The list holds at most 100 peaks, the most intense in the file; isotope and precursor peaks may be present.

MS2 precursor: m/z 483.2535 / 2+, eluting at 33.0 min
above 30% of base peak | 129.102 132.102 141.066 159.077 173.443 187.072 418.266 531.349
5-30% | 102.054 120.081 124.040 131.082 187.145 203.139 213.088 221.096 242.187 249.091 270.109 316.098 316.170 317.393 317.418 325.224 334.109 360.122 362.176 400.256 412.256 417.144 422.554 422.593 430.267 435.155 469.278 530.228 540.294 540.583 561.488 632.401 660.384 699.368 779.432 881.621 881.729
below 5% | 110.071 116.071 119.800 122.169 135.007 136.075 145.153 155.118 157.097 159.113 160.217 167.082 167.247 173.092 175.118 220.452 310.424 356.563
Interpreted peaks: imm(E) = 102.054 | y1 = 132.102 | a2 = 159.077 | b2 = 187.072 | y2 = 203.139 | internal M(ox)T-CO = 221.096 | internal LK = 242.187 | internal M(ox)T = 249.091 | b3-CH4SO = 270.109 | b3-H2O = 316.098 | b3 = 334.109 | internal M(ox)TL = 362.176 | y4-H2O = 400.256 | b4-H2O = 417.144 | y4 = 418.266 | internal TLKS = 430.267 | b4 = 435.155 | b5-H2O = 530.228 | y5 = 531.349 | y6 = 632.401 | b7-CH4SO = 699.368 | y7 = 779.432
First choice: GEM(ox)TLKSAL - near certain
Calculated mass: 964.4899 Da
Mass error: +2.6 ppm
Explained intensity: 53%
Backbone bonds with an ion: 6 of 8
Protein's organism: Homo sapiens

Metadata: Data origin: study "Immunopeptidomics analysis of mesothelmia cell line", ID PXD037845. The sample was taken from Homo sapiens. Peptides analyzed as is, no protease digest. Instrument: Orbitrap Fusion.